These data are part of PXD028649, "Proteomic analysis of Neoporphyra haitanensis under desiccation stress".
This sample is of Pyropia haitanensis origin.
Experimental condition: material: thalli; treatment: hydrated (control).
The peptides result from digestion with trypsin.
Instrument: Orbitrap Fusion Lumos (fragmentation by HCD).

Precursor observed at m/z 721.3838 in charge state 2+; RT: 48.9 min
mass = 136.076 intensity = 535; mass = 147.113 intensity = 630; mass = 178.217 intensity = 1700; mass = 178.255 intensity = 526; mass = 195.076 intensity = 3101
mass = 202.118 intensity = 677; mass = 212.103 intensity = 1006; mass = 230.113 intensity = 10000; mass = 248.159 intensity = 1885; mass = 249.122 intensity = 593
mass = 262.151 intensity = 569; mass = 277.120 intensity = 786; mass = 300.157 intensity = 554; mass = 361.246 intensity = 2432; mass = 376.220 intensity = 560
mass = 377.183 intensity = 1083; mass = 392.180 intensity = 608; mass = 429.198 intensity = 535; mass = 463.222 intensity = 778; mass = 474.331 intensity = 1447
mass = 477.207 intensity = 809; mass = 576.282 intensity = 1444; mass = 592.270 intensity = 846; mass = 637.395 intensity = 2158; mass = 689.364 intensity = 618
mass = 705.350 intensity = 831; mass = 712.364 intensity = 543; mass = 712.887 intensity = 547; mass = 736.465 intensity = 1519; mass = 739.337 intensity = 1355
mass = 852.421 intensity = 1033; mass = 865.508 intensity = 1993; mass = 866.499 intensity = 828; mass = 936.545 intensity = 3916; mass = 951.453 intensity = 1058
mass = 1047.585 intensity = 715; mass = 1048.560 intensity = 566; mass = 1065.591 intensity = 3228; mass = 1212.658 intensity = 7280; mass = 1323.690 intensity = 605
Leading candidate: TQFEAEVYILTK 99%
Elemental formula: C67H104N14O21
Monoisotopic mass: 1440.7500 Da
Error: +2.1 ppm
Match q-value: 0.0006
Measured neutral mass: 1440.753 Da
Ion assignments: y1+ 147.113; y2+ 248.159; y3+ 361.246; y4+ 474.331; y5+ 637.395; y6+ 736.465; y7+ 865.508; y8+ 936.545; y9+ 1065.591; y10+ 1212.658; b2+ 230.113; b3+ 377.183; y9-H2O+ 1047.585; y9-NH3+ 1048.560; y11-NH3+ 1323.690; b2-H2O+ 212.103; a2+ 202.118; internal FE 277.120; internal AEV 300.157; internal EVY 392.180; internal EAEV 429.198; internal AEVY 463.222; imm(Y) 136.076